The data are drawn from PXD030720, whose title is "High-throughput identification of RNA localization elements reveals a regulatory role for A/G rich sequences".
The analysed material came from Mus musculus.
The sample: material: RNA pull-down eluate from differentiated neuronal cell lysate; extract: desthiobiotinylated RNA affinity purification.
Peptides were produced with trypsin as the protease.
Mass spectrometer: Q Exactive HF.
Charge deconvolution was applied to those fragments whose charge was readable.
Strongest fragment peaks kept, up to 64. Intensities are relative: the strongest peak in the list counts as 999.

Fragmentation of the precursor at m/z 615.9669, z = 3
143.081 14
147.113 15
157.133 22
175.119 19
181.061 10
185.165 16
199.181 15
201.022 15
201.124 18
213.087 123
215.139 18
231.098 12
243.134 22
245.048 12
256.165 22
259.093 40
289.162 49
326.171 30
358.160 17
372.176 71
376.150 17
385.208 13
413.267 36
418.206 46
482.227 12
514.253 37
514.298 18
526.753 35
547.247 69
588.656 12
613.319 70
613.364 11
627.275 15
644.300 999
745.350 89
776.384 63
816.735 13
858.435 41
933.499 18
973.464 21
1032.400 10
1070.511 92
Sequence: AALEEVYPDLTPEENR [0.99]
Molecular formula: C80H124N20O30; Calculated mass: 1844.8792 Da; Error: -0.2 ppm; Protein: 5'-3' exoribonuclease 2 (Xrn2, Q9DBR1); Location: 660-675; Organism: Mus musculus; Neutral mass: 1844.879 Da
What each peak is: 175.12: y1+; 289.16: y2+; 418.21: y3+; 547.25: y4+; 644.30: y5+; 745.35: y6+; 858.44: y7+; 973.46: y8+; 1070.51: y9+; 143.08: b2+; 256.17: b3+; 385.21: b4+; 514.25: b5+; 613.32: b6+; 776.38: b7+; 627.28: y5-NH3+; 526.75: y9-H2O++; 213.09: internal PD; 215.14: internal LT; 231.10: internal EE-CO; 243.13: internal LE; 259.09: internal EE; 326.17: internal PDL; 358.16: internal EEV; 372.18: internal LEE; 376.15: internal YPD